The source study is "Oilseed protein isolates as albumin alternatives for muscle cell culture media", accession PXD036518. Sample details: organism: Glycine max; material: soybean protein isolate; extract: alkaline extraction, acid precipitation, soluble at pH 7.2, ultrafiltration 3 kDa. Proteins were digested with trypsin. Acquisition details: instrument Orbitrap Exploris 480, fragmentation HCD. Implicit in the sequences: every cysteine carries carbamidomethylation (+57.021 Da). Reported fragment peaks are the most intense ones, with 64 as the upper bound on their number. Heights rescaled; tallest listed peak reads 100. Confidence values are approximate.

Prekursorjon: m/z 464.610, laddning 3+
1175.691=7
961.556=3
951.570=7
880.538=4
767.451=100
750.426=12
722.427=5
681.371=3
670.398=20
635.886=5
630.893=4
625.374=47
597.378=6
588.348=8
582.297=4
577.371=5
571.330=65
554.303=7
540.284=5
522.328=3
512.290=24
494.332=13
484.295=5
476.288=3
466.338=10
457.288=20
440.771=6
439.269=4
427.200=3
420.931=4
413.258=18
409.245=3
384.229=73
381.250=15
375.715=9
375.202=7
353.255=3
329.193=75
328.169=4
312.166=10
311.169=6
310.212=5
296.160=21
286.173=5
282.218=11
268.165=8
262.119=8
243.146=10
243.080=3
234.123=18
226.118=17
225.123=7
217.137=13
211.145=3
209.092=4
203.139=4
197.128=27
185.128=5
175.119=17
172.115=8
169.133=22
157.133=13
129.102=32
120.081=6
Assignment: MIT[Dehydrated]LAIPVNKPGR
Chance of being right: 85%
Mods: dehydration on T3
Bonds covered: 10 of 12
Order taken from the database: I2-T3, P11-G12
Assignments: 157.133 -> int. LA-CO, 169.133 -> int. IT[Dehydrated]-CO, 175.119 -> y1, 185.128 -> int. LA, 197.128 -> int. IT[Dehydrated], 211.145 -> int. IP, 217.137 -> a2, 243.146 -> int. NK, 268.165 -> int. T[Dehydrated]LA, 310.212 -> int. IT[Dehydrated]L, 311.169 -> int. PVN, 312.166 -> y3-NH3, 328.169 -> b3, 329.193 -> y3, 375.715 -> y7-NH3^2+, 381.250 -> int. IT[Dehydrated]LA, 384.229 -> y7^2+, 420.931 -> y12^3+, 439.269 -> int. PVNK, 440.771 -> y8^2+, 457.288 -> y4, 476.288 -> y9^2+, 484.295 -> a5, 512.290 -> b5, 554.303 -> y5-NH3, 571.330 -> y5, 597.378 -> a6, 625.374 -> b6, 630.893 -> y12^2+, 670.398 -> y6, 722.427 -> b7, 750.426 -> y7-NH3, 767.451 -> y7, 880.538 -> y8, 951.570 -> y9